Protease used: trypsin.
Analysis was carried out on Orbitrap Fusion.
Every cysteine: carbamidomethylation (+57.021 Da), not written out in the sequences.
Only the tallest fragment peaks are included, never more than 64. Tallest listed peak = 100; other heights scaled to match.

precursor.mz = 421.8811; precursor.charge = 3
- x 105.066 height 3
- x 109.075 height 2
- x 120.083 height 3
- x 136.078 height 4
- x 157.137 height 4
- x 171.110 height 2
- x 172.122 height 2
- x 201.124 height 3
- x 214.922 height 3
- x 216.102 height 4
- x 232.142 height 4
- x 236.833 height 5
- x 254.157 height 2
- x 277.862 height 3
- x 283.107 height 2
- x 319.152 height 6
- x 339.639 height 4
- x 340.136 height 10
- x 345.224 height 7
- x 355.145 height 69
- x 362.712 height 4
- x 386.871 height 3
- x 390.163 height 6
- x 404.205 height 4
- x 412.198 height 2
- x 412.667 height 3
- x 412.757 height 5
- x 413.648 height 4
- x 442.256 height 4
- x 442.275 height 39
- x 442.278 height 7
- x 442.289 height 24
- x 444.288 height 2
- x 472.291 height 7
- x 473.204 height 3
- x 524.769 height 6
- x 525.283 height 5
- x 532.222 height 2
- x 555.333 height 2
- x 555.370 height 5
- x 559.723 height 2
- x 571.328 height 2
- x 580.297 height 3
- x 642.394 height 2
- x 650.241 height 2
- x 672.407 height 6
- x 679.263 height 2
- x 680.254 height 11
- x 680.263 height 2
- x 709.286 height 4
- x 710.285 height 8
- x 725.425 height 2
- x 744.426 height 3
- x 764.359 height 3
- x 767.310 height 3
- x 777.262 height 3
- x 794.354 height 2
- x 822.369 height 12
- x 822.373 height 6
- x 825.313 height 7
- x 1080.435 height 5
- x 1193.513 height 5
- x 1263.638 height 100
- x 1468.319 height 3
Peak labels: y2 at 232.142 | y3 at 345.224 | y4 at 442.278 | y9^2 at 524.769 | y5 at 555.370 | y10-NH3^2 at 580.297 | b6 at 709.286 | b7 at 822.369 | y7 at 822.373 | parent at 1263.638
Top candidate: SQIINDLPLGR, carrying a calcium ion in place of two protons (+37.947 Da) at an undetermined site
Probability correct: 0.40
Neutral mass: 1262.621 Da